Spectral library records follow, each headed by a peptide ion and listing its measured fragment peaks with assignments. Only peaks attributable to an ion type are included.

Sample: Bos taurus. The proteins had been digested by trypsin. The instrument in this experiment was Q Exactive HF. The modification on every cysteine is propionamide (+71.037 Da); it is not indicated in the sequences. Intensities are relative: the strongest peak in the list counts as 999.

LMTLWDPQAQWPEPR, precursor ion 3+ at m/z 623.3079
159.091 767 imm W
175.119 272 y1+
217.137 300 a2+
245.130 181 b2+
272.171 633 y2+
442.230 188 y7++
498.269 999 y4+
684.346 548 y5+
760.368 193 b6+
812.411 163 y6+
883.445 243 y7+
1108.547 193 y9+
ID confidence: confident

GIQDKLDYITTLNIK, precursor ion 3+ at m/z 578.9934
129.102 280 y1-H2O+
130.086 121 y1-NH3+
136.076 383 imm Y
143.118 938 a2+
147.113 175 y1+
171.113 220 b2+
203.103 92 internal-TT
215.139 62 internal-IT
228.134 99 internal-LN
229.119 54 internal-LD
244.092 86 internal-QD
260.197 79 y2+
329.183 117 internal-TLN
336.207 53 y6-H2O++
357.214 149 y3-NH3+
374.239 159 y3+
430.229 166 internal-TTLN
487.321 243 y4+
588.374 303 y5+
655.375 73 b6+
661.385 95 y11++
689.419 999 y6+
770.402 339 b7+
773.926 177 y13-H2O++
802.511 127 y7+
933.466 463 b8+
965.567 72 y8+
1080.587 105 y9+
ID confidence: confident